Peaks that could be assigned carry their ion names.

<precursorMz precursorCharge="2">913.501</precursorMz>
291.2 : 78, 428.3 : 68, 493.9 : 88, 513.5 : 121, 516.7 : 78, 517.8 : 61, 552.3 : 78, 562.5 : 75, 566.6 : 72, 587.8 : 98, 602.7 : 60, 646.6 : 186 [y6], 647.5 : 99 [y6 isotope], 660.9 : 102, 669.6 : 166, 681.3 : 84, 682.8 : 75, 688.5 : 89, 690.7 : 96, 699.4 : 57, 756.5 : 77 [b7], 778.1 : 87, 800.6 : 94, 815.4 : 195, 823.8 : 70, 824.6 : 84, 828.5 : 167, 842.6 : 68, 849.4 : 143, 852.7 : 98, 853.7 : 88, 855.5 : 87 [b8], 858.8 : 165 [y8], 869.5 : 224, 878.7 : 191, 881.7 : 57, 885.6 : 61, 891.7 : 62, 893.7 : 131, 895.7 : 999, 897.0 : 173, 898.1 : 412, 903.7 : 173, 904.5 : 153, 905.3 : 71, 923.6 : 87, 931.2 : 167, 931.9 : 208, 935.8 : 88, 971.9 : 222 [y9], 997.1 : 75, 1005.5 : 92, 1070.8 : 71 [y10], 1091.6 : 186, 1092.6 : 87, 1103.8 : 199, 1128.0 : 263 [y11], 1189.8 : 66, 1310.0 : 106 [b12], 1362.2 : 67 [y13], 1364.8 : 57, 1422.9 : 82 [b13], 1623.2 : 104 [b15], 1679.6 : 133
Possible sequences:
  SDVYSFGVLVLEIISGK (confidence 0.50)
  SDVYSFGVLVLEILSGK (confidence 0.50)
These differ only by I and L, which have the same mass.
Observed mass: 1824.987 Da

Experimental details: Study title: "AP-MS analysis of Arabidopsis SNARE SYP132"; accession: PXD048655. The biological material was derived from Arabidopsis thaliana. Sample details: material: plasma membrane fraction, GFP-trap co-immunoprecipitate. Digested with trypsin. Fragmentation by CID; spectra measured on LTQ Orbitrap Elite. Fragments were measured at unit resolution, so match them within 0.5 m/z.